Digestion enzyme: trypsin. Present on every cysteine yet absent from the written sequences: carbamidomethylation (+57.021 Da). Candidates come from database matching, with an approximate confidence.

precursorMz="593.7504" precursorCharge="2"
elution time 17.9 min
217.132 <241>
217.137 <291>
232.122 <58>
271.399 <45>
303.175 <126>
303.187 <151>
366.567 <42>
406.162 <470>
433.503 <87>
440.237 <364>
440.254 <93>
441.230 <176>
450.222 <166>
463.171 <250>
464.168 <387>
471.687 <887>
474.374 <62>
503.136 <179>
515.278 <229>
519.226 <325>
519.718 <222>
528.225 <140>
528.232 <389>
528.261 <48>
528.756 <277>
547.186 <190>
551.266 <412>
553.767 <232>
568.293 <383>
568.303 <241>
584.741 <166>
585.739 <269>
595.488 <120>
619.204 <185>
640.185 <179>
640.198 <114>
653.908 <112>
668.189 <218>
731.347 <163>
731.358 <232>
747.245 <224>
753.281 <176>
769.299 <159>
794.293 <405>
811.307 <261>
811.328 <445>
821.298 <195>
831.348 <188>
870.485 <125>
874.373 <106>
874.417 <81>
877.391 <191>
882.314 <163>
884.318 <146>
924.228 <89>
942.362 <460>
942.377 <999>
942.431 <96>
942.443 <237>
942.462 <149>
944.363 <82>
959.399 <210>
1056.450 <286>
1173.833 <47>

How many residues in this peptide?
It has 8 residues.

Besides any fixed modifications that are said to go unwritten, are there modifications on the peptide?
Yes, record phosphorylation on Y4.

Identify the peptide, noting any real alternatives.
#1 MLMY[Phospho]QHQR [very high]

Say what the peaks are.
471.687 -> y6(2+); 406.162 -> y5(2+); 942.362 -> y6; 811.328 -> y5; 551.266 -> y4-NH3; 794.293 -> y5-NH3; 568.293 -> y4; 440.237 -> y3; 217.137 -> a2; 463.171 -> y6-NH3(2+); 519.718 -> y7-NH3(2+); 619.204 -> b4; 503.136 -> internal-MY[Phospho]Q; 584.741 -> precursor-H2O(2+); 884.318 -> b6; 528.225 -> y7(2+); 303.175 -> y2; 640.198 -> internal-MY[Phospho]QH